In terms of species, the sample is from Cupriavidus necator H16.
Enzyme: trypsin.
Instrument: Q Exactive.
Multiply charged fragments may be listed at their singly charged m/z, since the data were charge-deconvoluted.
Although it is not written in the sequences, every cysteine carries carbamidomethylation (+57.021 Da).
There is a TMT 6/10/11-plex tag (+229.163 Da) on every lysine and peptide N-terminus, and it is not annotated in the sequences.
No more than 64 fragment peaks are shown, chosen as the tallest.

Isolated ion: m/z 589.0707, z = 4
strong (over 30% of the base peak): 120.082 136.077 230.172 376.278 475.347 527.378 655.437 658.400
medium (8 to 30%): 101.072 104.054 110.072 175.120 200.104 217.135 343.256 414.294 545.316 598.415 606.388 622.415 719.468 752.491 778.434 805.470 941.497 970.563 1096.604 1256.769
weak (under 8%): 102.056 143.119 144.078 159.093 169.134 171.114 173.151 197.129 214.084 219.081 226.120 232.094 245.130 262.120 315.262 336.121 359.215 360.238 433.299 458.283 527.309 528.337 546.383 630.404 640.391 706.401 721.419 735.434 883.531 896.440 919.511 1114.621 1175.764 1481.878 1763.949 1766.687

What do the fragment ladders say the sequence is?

The uncharged mass of the precursor at m/z 589.0707 (4+) is 2352.254 Da.

From a start of water plus a proton (19.018), the y ions read from the C-terminal end:
y1 376.278: +357.260 = K(+229.16)
y2 475.347: +99.069 = V
y3 606.388: +131.041 = M
y4 721.419: +115.031 = D
y5 778.434: +57.015 = G
y6 941.497: +163.063 = Y
Going from the last y ion to the whole peptide (MH+): 1411.76 = a gap that this step does not resolve

The b series goes from the N-terminus, and its starting value is a proton (1.007):
b1 343.256: +342.249 = L/I with the terminal +229.16
b2 414.294: +71.038 = A
b3 527.378: +113.084 = L/I
b4 598.415: +71.037 = A
b5 655.437: +57.022 = G
b6 752.491: +97.054 = P
b7 883.531: +131.040 = M
b8 970.563: +87.032 = S
b10 1114.621: +144.058 = a gap that may be G + S (this step gives no order)

Given the precursor mass, the b ion at 1114.621 and the y ion at 941.497 break bonds that are 298.15 apart: a gap that this step does not resolve

These steps get as far as LALAGPMS(144.058 Da)(298.15 Da)YGDMVK, leaving the gaps open. I and L are not distinguished.

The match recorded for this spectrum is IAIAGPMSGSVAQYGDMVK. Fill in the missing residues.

144.058 Da is GS, whose residues add up to 144.053.
298.15 Da is VAQ, whose residues add up to 298.164.
Its calculated mass is 2352.259 Da, and the precursor gives 2352.254.

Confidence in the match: 0.99
Ions assigned: 376.278 (y1); 655.437 (b5); 475.347 (y2); 136.077 (imm. Y); 230.172 (intact tag); 527.378 (b3); 598.415 (b4); 414.294 (b2); 778.434 (y5); 1096.604 (b10-H2O); 752.491 (b6); 104.054 (imm. M); 606.388 (y3); 101.072 (imm. Q); 343.256 (b1); 941.497 (y6); 970.563 (b8); 200.104 (int AQ); 721.419 (y4); 336.121 (int YGD); 315.262 (a1); 883.531 (b7); 1114.621 (b10); 214.084 (int SGS-H2O); 171.114 (int VA); 226.120 (int AGP); 219.081 (int MS); 143.119 (int VA-CO); 232.094 (int SGS)